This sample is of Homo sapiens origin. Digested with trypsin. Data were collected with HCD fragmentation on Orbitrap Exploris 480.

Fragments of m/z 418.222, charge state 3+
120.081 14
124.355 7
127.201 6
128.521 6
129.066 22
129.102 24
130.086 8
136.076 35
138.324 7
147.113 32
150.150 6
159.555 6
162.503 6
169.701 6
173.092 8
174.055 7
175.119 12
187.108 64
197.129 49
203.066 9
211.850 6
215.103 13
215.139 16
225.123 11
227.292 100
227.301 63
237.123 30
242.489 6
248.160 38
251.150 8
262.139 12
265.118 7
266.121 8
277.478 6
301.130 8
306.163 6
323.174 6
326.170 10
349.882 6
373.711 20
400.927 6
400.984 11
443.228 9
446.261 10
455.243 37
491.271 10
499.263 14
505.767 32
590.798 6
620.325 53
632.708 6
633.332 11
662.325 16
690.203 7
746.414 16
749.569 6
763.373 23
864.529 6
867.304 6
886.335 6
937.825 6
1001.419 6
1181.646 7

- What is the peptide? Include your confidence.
  #1 EITYINRDTK (secure)

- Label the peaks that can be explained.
    620.325 b5
  248.160 y2
  455.243 y7++
  136.076 Y immonium
  147.113 y1
  505.767 y8++
  129.102 y1-H2O
  373.711 y6++
  215.139 a2
  746.414 y6
  499.263 int(INRD)
  225.123 b2-H2O
  633.332 y5
  326.170 b3-H2O
  173.092 y3-H2O++
  130.086 y1-NH3

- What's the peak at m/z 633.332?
  For m/z 633.332, the assignment is y5: the last 5 residues (NRDTK), charge 1+.

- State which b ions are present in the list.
  b5.